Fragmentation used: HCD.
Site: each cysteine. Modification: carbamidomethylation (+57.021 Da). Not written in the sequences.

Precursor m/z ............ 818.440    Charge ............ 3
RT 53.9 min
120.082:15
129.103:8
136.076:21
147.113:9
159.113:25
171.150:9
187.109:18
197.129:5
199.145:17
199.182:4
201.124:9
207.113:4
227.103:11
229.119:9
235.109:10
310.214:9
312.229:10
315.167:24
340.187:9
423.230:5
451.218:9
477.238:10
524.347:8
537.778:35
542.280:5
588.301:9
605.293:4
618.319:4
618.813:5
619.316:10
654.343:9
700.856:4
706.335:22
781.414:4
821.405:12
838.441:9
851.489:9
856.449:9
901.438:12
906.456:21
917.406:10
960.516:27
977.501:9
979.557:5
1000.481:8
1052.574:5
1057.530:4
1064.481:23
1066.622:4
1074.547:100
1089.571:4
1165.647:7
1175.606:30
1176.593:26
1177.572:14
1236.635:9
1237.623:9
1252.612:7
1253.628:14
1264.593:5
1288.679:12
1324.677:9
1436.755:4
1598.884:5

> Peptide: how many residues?
23 residues.

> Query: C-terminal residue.
Lysine (K)

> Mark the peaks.
129.103 [y1-18]; 147.113 [y1]; 159.113 [a2]; 187.109 [b2]; 197.129 [int(PV)]; 201.124 [int(SI)]; 227.103 [int(PE)]; 310.214 [int(PVL)]; 315.167 [b3]; 340.187 [int(PEI)]; 477.238 [y4]; 524.347 [int(PVLIT)]; 537.778 [y10^2]; 588.301 [y11^2]; 605.293 [y5]; 654.343 [b6]; 706.335 [y6]; 838.441 [b8-18]; 856.449 [b8]; 906.456 [y8]; 977.501 [y9]; 1052.574 [b10]; 1057.530 [y10-17]; 1074.547 [y10]; 1165.647 [b11]; 1175.606 [y11]; 1288.679 [y12]

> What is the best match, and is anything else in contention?
SVQPEITTPVLITPASITQSNEK
Match probability: 0.90

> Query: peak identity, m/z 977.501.
At m/z 977.501: y9, corresponding to the last 9 residues (ASITQSNEK), charge 1+.